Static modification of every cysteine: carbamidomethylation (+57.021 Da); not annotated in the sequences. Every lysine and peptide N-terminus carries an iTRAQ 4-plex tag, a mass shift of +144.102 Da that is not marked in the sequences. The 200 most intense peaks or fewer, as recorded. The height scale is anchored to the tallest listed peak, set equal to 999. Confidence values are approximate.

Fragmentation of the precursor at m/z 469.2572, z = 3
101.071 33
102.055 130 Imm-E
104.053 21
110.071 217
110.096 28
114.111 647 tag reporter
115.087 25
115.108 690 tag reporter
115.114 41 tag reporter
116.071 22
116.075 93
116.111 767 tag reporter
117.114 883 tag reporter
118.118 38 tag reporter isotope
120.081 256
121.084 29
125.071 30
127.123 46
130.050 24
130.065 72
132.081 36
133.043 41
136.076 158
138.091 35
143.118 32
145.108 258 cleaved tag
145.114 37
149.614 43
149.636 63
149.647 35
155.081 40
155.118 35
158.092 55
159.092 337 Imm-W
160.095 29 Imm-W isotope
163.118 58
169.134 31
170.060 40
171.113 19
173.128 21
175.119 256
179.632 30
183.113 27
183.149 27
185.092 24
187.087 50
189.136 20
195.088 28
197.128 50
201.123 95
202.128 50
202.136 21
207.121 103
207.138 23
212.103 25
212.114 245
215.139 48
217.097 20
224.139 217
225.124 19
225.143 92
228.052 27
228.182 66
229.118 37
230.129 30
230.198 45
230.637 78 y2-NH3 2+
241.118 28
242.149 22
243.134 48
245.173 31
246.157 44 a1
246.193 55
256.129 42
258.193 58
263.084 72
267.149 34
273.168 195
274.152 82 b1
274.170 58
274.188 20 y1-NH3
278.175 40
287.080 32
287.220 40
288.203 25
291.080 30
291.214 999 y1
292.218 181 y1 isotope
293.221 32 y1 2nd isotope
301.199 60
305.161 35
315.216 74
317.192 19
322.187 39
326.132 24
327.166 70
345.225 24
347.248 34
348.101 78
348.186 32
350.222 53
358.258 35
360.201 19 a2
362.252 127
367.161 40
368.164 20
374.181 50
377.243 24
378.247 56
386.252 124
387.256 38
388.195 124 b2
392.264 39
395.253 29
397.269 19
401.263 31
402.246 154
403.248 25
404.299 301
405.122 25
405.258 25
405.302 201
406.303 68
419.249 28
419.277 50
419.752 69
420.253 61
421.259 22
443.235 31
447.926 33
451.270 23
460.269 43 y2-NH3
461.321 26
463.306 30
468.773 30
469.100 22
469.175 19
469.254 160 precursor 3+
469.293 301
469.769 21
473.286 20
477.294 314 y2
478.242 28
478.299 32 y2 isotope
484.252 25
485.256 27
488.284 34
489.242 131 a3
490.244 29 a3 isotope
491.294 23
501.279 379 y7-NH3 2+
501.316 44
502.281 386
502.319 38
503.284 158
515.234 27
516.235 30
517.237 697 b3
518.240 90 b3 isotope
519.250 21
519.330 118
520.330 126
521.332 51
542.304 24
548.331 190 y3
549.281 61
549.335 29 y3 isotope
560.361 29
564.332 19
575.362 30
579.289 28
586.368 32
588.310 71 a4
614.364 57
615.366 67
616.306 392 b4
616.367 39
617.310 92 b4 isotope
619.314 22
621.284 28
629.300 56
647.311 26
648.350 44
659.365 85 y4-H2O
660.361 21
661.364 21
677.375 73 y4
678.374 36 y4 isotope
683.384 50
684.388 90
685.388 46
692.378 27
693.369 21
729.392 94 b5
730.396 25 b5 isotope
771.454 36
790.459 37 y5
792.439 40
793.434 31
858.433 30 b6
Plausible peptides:
#1 ENEVLEAWK (99%)
Formula: C58[13C]6H100N14[15N]2O19; Explained intensity: 48%; Cleavages seen: 8 of 8; Protein match: Spectrin beta chain, non-erythrocytic 1 (Sptbn1, Q62261); Location: 1886-1894; Taxon: Mus musculus; Neutral mass: 1404.750 Da; Order not fixed by the main ion series: none

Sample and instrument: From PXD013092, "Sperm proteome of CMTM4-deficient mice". Sample: Mus musculus. Sample details: material: sperm; itraq mix: Cmtm4 knockout and wild type. Protein digestion was performed with trypsin. Measurements were performed with Q Exactive as the instrument.